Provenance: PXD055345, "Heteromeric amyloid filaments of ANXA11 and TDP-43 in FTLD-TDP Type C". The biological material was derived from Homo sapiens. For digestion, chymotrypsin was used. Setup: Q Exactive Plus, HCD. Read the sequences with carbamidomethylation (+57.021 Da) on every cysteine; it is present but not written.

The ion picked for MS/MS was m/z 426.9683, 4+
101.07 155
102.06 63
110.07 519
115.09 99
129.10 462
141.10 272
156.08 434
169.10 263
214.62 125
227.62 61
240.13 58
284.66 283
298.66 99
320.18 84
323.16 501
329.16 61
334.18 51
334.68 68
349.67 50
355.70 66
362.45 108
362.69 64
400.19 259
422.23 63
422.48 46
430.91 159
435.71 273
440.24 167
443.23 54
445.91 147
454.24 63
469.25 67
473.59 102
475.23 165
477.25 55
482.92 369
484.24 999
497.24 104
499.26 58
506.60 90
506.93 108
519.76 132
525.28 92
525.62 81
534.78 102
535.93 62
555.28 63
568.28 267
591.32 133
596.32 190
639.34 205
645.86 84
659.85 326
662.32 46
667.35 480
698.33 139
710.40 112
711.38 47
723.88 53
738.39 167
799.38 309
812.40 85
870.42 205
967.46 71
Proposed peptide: VGRDPAAAPATGNRNTH (confident, 99%)
PTMs: none
Elemental formula: C69H113N27O24
Calculated mass: 1703.8452 Da
Mass error: -0.6 ppm
Cleavages seen: 9 of 16
Source protein: 2-oxoglutarate dehydrogenase-like, mitochondrial (OGDHL, Q9ULD0)
Protein positions: 972-988
Protein's organism: Homo sapiens
Observed mass: 1703.844 Da
Order not shown by the fragments: V1-D4, G12-T16
Annotated peaks: 110.07 is immonium H, 129.10 is a2+, 141.10 is int. PA-CO, 156.08 is y1+, 169.10 is int. PA, 214.62 is b4++, 240.13 is int. PAA, 298.66 is b6++, 323.16 is y9+++, 329.16 is int. GRD, 334.18 is b7++, 349.67 is y6++, 400.19 is y7++, 435.71 is y8++, 475.23 is y9-H2O++, 484.24 is y9++, 519.76 is y10++, 525.28 is b5+, 555.28 is y11++, 596.32 is b6+, 667.35 is b7+, 698.33 is y6+, 710.40 is a8+, 738.39 is b8+, 799.38 is y7+, 870.42 is y8+